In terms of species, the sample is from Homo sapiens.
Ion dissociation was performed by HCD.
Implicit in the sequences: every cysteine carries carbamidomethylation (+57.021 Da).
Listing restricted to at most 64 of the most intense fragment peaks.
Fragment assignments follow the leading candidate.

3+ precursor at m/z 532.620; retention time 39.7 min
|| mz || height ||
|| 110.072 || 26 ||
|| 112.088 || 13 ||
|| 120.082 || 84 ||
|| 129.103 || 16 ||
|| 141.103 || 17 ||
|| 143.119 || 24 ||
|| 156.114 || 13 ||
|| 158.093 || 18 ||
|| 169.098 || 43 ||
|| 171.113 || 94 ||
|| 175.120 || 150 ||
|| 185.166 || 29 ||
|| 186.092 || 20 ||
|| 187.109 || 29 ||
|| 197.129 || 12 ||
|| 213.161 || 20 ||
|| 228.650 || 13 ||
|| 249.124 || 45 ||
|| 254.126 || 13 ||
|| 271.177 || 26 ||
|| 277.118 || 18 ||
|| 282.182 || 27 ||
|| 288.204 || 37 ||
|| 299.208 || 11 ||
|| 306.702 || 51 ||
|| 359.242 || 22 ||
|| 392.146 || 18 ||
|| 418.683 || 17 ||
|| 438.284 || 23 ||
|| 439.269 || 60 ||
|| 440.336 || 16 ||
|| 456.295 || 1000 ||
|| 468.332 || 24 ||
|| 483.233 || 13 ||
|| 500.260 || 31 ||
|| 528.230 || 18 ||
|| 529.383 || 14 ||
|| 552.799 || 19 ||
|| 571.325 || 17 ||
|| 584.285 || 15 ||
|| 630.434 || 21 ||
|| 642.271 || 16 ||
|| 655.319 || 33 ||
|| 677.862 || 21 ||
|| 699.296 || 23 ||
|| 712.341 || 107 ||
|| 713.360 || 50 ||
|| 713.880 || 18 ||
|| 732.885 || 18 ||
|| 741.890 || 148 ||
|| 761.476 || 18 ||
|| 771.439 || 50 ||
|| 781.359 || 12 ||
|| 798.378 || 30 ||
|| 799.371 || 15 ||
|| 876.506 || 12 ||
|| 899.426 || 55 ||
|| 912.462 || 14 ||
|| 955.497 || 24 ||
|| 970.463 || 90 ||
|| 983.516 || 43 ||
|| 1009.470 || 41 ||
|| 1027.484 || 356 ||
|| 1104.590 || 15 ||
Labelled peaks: 112.088 -> imm. R-NH3, 141.103 -> internal-PA-CO, 143.119 -> a2, 158.093 -> y1-NH3, 169.098 -> internal-PA, 171.113 -> b2, 175.120 -> y1, 228.650 -> y4^2+, 271.177 -> y2-NH3, 282.182 -> internal-PAL, 288.204 -> y2, 359.242 -> y3, 438.284 -> y4-H2O, 439.269 -> y4-NH3, 456.295 -> y4, 483.233 -> internal-NRPD, 528.230 -> internal-PDSLD, 571.325 -> y5, 677.862 -> y12^2+, 732.885 -> y14-H2O^2+, 741.890 -> y14^2+, 771.439 -> y7, 912.462 -> b9, 983.516 -> y9
Leading candidate: IGATNRPDSLDPALR 90%
PTMs: none
Elemental formula: C67H114N22O23
Matched intensity: 56%
Backbone bonds with an ion: 11 of 14
Protein's organism: Homo sapiens
Order not shown by the fragments: T4-R6, P7-D8